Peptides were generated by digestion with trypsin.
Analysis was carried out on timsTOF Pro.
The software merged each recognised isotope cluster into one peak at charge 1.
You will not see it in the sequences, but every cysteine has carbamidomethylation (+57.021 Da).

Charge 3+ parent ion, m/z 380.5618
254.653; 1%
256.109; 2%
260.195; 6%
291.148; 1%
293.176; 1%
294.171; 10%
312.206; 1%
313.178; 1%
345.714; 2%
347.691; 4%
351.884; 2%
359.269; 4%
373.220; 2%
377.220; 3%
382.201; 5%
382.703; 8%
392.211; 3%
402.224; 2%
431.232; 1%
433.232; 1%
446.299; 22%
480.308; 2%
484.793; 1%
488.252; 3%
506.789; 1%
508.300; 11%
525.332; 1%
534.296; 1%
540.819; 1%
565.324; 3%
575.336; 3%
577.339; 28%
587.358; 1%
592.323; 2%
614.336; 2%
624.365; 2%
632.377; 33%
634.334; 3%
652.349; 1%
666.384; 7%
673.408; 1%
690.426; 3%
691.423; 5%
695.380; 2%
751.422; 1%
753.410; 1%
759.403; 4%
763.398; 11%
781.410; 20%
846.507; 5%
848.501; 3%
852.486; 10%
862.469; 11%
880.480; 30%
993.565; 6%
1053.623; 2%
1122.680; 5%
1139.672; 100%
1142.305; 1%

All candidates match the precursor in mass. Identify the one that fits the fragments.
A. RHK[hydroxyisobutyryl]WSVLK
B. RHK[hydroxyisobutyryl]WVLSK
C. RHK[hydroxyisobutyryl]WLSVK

Chosen: A (RHK[hydroxyisobutyryl]WSVLK).

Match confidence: probable
Fragment ions: 254.653 is b3 2+ | 260.195 is y2 | 294.171 is b2 | 347.691 is b4 2+ | 359.269 is y3 | 382.201 is b5-H2O 2+ | 446.299 is y4 | 480.308 is a3 | 488.252 is internal K[hydroxyisobutyryl]WS | 508.300 is b3 | 632.377 is y5 | 763.398 is b5-H2O | 781.410 is b5 | 846.507 is y6 | 852.486 is a6 | 862.469 is b6-H2O | 880.480 is b6 | 993.565 is b7 | 1139.672 is precursor